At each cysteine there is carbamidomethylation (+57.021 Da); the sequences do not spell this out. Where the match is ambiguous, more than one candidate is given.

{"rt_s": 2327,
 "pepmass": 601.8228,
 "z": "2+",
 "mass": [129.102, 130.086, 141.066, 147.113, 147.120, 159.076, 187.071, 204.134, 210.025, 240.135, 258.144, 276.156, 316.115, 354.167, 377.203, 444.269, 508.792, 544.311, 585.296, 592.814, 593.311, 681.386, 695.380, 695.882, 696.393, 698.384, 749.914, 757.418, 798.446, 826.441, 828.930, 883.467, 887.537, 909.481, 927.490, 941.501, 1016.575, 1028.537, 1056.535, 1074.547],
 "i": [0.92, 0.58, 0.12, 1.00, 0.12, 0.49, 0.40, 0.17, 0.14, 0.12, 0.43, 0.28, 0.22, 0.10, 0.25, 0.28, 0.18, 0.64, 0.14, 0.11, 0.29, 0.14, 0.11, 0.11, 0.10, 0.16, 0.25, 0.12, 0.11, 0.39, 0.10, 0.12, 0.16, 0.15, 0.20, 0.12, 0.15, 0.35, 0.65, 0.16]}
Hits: {"DAELRLQTEK": "99%"}
Modifications: none; Elemental formula: C50H87N15O19; Explained intensity: 81%; Backbone bonds with an ion: 8 of 9; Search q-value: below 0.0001; From protein: Nucleoprotein TPR (LOC113495827, A0A7E5VQQ7); Precursor neutral mass: 1201.631 Da; Order taken from the database: L4-R5
Interpreted peaks: y1-H2O 129.102 | y1-NH3 130.086 | y1 147.113 | a2 159.076 | b2 187.071 | y2-H2O 258.144 | y2 276.156 | b3 316.115 | y3 377.203 | y7++ 444.269 | y8++ 508.792 | y9++ 544.311 | b5 585.296 | parent-H2O++ 592.814 | parent-NH3++ 593.311 | b6 698.384 | y6-NH3 757.418 | a7 798.446 | b7 826.441 | y7 887.537 | b8-H2O 909.481 | b8 927.490 | y8 1016.575 | a9 1028.537 | b9 1056.535

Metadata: Sample species: Trichoplusia ni. Sample details: strain: High Five cells; material: purified recombinant human UBR4/KCMF1/CALM1 complex with copurified insect proteins; extract: HisTrap affinity and size-exclusion purification. The digest was prepared with trypsin. Spectra were recorded on Orbitrap Exploris 480 using HCD fragmentation.